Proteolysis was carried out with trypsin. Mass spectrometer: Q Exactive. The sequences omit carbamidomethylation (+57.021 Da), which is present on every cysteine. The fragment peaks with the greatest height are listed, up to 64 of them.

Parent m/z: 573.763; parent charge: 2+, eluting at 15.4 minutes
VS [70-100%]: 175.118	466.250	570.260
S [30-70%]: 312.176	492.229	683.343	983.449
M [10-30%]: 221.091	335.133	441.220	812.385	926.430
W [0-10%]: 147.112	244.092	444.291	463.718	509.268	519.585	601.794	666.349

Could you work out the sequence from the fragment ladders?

The precursor appears at m/z 573.763 with charge 2+; its neutral mass is 1145.511 Da.

y series | from C-terminus | start H2O + H+ (19.018):
y1 175.118: +156.100 = R
y2 312.176: +137.058 = H
y3 441.220: +129.044 = E
y4 570.260: +129.040 = E
y5 683.343: +113.083 = L/I
y6 812.385: +129.042 = E
y7 926.430: +114.045 = N
y8 983.449: +57.019 = G
Gap between the last y ion and the whole peptide (MH+): 163.07 = Y

Reading the b ions from the N-terminus, with a proton (1.007) as the start:
b2 221.091: +220.084 = a gap consistent with G + Y
b3 335.133: +114.042 = N

Spectrum assigned to YGNELEEHR (calc. 1145.510 Da). Caveat: nothing in these steps tells L from I.

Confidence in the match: 99%
Fragment ions: 175.118 (y1), 570.260 (y4), 683.343 (y5), 312.176 (y2), 492.229 (y8++), 983.449 (y8), 812.385 (y6), 441.220 (y3), 221.091 (b2), 926.430 (y7), 335.133 (b3), 463.718 (y7++), 244.092 (internal NE)